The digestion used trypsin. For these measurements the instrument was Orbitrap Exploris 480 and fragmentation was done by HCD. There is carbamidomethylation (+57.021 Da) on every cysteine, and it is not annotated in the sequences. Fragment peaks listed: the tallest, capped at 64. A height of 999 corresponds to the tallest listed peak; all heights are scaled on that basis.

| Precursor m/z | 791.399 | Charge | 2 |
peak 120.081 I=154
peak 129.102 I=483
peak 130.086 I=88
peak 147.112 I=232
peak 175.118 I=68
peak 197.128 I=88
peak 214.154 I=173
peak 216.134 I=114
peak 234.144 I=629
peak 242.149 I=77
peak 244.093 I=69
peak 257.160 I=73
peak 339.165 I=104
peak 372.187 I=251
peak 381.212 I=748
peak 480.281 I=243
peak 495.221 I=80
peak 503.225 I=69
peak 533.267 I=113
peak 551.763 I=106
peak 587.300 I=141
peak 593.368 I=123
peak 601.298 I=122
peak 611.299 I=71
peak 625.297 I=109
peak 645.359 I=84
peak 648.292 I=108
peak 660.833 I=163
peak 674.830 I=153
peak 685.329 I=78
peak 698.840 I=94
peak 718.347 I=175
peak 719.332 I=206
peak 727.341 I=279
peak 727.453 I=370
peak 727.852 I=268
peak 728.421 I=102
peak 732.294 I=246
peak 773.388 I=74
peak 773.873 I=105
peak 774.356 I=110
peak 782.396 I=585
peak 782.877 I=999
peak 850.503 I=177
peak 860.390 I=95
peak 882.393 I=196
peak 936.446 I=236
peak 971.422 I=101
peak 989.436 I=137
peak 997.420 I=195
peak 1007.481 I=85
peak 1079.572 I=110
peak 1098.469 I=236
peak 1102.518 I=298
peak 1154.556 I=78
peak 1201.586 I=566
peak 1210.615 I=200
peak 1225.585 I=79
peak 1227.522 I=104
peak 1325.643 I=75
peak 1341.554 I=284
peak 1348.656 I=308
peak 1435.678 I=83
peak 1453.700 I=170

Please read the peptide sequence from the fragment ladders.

The uncharged mass of the precursor at m/z 791.399 (2+) is 1580.783 Da.

The y series goes from the C-terminus, and its starting value is water plus a proton (19.018):
y1 147.112: +128.094 = K
y2 234.144: +87.032 = S
y3 381.212: +147.068 = F
y4 480.281: +99.069 = V
y5 593.368: +113.087 = L/I
y7 850.503: +257.135 = possibly A + W, or E + K, or R + T
y9 1079.572: +229.069 = possibly D + N
y10 1210.615: +131.043 = M
y11 1325.643: +115.028 = D
y ion 1453.700: +128.057 = possibly Q, or A + G
What is left from the last y ion to MH+: 128.09 = K

The b ions, taken from the N-terminus, build up from a proton (1.007):
b ion 257.160: +256.153 = possibly K + Q
b ion 372.187: +115.027 = D
b ion 503.225: +131.038 = M
b ion 732.294: +229.069 = possibly D + N
b ion 860.390: +128.096 = K
b ion 989.436: +129.046 = E
b ion 1102.518: +113.082 = L/I
b ion 1201.586: +99.068 = V
b ion 1348.656: +147.070 = F
b ion 1435.678: +87.022 = S
From the end of the b ladder to the whole peptide (MH+, less water): 128.10 = K

Putting the steps together: K<gap 128.057>DM<gap 229.069>KELVFSK. This is not a full sequence. Leu and Ile weigh the same, so both are written L.

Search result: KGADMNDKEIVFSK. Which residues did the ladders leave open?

128.057: GA, 128.059 by calculation
229.069: ND, 229.070 by calculation
The peptide's calculated mass is 1580.787 Da.

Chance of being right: 99%
Matched peaks:
prec-NH3²⁺	782.877
y3	381.212
y2	234.144
prec-H2O²⁺	782.396
b11	1201.586
y1-H2O	129.102
b12	1348.656
b10	1102.518
b4	372.187
b7	732.294
y4	480.281
y1	147.112
y10	1210.615
y7	850.503
b13²⁺	718.347
y13	1453.700
immonium F	120.081
b12²⁺	674.830
b9	989.436
y5	593.368
b11²⁺	601.298
y2-H2O	216.134
y9	1079.572
b10²⁺	551.763
b9-H2O	971.422
b8	860.390
y12²⁺	698.840
y1-NH3	130.086
b13	1435.678
b9²⁺	495.221
y11	1325.643
b3	257.160
b5	503.225
internal GAD	244.093
Probable co-eluting peptide: QLNETDYADTEQR/2 at m/z 791.85, with y1 175.118, b2 242.149, y4 533.267, y5 648.292, y6 719.332, y7 882.393, y8 997.420, y9 1098.469, y11 1341.554